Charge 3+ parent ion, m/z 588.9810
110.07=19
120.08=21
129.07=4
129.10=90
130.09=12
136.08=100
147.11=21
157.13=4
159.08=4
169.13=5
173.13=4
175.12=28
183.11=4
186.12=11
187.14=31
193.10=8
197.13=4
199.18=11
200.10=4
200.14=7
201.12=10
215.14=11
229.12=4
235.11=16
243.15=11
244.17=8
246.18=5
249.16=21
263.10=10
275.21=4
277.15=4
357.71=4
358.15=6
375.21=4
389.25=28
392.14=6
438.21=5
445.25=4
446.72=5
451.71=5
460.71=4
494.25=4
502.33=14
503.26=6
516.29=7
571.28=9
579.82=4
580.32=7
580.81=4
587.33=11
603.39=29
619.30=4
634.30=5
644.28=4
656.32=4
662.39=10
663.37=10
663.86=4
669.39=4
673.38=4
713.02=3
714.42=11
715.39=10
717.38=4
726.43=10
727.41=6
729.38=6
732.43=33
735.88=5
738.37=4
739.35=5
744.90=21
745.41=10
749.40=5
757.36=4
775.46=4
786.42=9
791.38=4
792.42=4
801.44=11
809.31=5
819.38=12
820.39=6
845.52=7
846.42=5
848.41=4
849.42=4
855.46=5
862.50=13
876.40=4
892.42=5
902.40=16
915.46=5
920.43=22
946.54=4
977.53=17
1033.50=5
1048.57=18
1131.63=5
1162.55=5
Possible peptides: {"YLYH(cam)GQTLETLGGKK": 0.75, "something else": 0.25}
Peaks accounted for: [(136.08, "imm. Y"), (129.10, "y1-H2O"), (732.43, "y7"), (187.14, "TL-CO internal"), (603.39, "y6"), (389.25, "y4"), (920.43, "b7"), (147.11, "y1"), (249.16, "a2"), (744.90, "y13^2"), (110.07, "imm. H"), (902.40, "b7-H2O"), (502.33, "y5"), (819.38, "b6"), (130.09, "y1-NH3"), (714.42, "y7-H2O"), (186.12, "GK internal"), (243.15, "GGK internal"), (215.14, "TL internal"), (801.44, "y14^2"), (663.37, "y12^2"), (715.39, "y7-NH3"), (845.52, "y8"), (358.15, "YH(cam) internal"), (451.71, "b7-H2O^2"), (634.30, "b4"), (1033.50, "b8"), (1162.55, "b9"), (1131.63, "y11"), (735.88, "y13-H2O^2"), (277.15, "b2"), (197.13, "TL-H2O internal"), (275.21, "y2"), (460.71, "b7^2"), (792.42, "y14-H2O^2"), (357.71, "y7-H2O^2")]

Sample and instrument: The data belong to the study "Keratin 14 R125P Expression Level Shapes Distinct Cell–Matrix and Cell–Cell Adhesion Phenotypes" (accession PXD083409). Taxonomy: Homo sapiens. Sample details: material: integrin adhesion complexes from keratinocytes; time: 72 h culture; extract: DTBP-crosslinked integrin adhesion complex isolation, in-gel trypsin digestion. Digest: trypsin. Spectra from Q Exactive HF.